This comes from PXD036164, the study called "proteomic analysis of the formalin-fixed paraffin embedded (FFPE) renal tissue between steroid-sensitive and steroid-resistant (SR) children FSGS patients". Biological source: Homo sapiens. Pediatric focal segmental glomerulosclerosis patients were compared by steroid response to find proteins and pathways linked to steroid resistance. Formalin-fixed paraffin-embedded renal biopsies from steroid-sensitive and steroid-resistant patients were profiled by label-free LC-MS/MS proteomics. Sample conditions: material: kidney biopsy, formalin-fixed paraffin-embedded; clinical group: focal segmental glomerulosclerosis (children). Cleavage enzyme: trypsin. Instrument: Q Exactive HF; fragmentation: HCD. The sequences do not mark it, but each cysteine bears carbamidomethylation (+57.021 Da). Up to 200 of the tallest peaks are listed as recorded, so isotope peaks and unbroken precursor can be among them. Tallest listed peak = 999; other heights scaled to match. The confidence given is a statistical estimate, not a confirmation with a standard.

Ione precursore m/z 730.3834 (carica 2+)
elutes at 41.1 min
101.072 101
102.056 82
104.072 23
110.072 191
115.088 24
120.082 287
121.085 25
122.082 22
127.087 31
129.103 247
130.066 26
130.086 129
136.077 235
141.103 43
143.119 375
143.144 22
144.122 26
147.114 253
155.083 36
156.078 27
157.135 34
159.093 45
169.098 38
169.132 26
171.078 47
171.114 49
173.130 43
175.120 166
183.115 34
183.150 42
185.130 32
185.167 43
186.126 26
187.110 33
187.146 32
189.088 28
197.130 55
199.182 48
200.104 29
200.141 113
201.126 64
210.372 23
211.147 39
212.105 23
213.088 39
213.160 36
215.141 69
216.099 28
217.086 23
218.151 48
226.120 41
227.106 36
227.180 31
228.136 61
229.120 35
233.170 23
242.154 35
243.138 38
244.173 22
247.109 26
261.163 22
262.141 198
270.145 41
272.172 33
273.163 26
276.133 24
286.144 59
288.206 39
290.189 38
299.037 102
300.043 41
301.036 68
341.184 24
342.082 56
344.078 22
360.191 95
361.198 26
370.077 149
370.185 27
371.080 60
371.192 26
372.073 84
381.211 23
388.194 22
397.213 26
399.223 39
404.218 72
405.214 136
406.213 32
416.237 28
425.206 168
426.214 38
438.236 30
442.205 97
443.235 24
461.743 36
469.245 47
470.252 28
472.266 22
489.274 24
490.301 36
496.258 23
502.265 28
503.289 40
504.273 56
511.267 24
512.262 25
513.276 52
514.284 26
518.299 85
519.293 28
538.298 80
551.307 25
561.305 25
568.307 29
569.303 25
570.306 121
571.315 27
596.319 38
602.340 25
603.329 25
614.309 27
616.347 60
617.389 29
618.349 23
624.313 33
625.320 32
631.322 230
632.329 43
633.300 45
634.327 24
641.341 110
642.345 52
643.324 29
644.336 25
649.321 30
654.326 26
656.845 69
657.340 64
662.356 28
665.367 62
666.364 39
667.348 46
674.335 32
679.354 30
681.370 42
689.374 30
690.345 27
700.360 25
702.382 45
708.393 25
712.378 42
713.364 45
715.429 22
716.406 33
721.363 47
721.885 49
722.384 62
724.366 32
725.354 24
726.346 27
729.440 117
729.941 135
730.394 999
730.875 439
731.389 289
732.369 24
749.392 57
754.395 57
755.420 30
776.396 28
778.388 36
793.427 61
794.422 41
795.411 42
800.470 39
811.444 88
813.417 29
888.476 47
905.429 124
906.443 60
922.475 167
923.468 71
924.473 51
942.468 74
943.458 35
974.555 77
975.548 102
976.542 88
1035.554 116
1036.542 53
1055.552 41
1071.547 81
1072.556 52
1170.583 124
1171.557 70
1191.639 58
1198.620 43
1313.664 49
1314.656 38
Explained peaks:
y1 +K	147.114
y2 +D	262.141
y3 +Y	425.206
y4 +I	538.298
y5 +E	667.348
y7 +FQ	942.468
y8 +I	1055.552
y9 +D	1170.583
y10^2+ +K[Methyl]	656.845
b2 +FK[Methyl]	290.189
b3 +D	405.214
b4 +I	518.299
b5 +F	665.367
b6 +Q	793.427
b6^2+	397.213
b7 +E	922.475
b7^2+	461.743
b8 +I	1035.554
b9 +Y	1198.620
b10 +D	1313.664
y1-H2O	129.103
y1-NH3	130.086
y5-H2O	649.321
b2-NH3	273.163
b3-NH3	388.194
b6-NH3	776.396
b7-NH3	905.429
parent-H2O^2+	721.363
internal QEI	371.192
immonium Q	101.072
immonium E	102.056
immonium F	120.082
immonium Y	136.077
immonium F M+1	121.085
b5 M+1	666.364
Suggested sequence: FK[Methyl]DIFQEIYDK (90%)
Modified residues: methylation on K2 | Elemental formula: C70H102N14O20 | Mass error: +8.7 ppm | Explained intensity: 26% | Bonds covered: 10 of 10 | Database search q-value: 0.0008 | Source protein: Isocitrate dehydrogenase [NADP] cytoplasmic (IDH1, O75874) | Organism: Homo sapiens